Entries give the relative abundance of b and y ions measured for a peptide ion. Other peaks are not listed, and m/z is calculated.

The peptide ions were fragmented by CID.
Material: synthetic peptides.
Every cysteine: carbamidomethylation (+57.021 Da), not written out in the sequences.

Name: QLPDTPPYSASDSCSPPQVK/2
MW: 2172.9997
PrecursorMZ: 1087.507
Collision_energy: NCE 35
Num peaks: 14
555.277 53 b5
568.345 158 y5
655.377 53 y6
810.372 999 y15^2+
860.896 184 y16^2+
902.440 105 y8
1017.467 26 y9
1023.478 26 y19^2+
1070.515 289 b10
1104.499 79 y10
1175.536 79 y11
1262.568 79 y12
1522.684 26 y14
1619.737 184 y15

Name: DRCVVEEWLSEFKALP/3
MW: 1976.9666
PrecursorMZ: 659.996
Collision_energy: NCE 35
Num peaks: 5
594.279 10 b9^2+
637.795 30 b10^2+
791.430 10 y7
875.417 270 b14^2+
931.959 999 b15^2+

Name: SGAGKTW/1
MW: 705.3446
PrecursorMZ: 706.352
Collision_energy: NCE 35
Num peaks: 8
273.119 90 b4
306.145 10 y2
401.214 739 b5
434.240 60 y3
491.261 80 y4
502.262 999 b6
562.298 40 y5
619.320 20 y6

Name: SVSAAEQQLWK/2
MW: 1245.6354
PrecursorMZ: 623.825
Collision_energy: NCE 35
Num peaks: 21
187.108 50 b2
274.140 60 b3
333.192 480 y2
345.177 40 b4
416.214 80 b5
446.276 180 y3
451.740 80 y7^2+
487.259 30 y8^2+
530.775 999 y9^2+
545.257 70 b6
574.335 210 y4
580.309 10 y10^2+
673.315 70 b7
702.393 270 y5
801.374 100 b8
831.436 490 y6
902.473 430 y7
914.458 370 b9
973.510 170 y8
1060.542 549 y9
1100.537 300 b10

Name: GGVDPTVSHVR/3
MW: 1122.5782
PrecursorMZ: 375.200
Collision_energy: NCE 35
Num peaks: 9
115.050 20 b2
175.119 10 y1
214.119 80 b3
329.146 90 b4
349.701 20 y6^2+
398.227 509 y7^2+
455.741 999 y8^2+
498.278 20 y4
505.275 300 y9^2+

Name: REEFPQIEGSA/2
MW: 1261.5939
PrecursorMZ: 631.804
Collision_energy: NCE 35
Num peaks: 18
234.108 40 y3
286.151 30 b2
363.151 150 y4
415.194 30 b3
450.732 30 b7^2+
476.235 130 y5
515.254 170 b8^2+
543.764 160 b9^2+
562.262 470 b4
587.280 999 b10^2+
604.294 140 y6
659.315 10 b5
701.346 380 y7
787.373 190 b6
848.415 40 y8
900.457 330 b7
1029.500 240 b8
1086.521 70 b9

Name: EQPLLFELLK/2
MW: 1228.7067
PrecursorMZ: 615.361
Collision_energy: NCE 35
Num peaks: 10
258.108 100 b2
260.197 20 y2
373.281 30 y3
486.810 999 y8^2+
502.324 250 y4
581.329 20 b5
649.392 859 y5
762.476 250 y6
875.560 20 y7
972.613 729 y8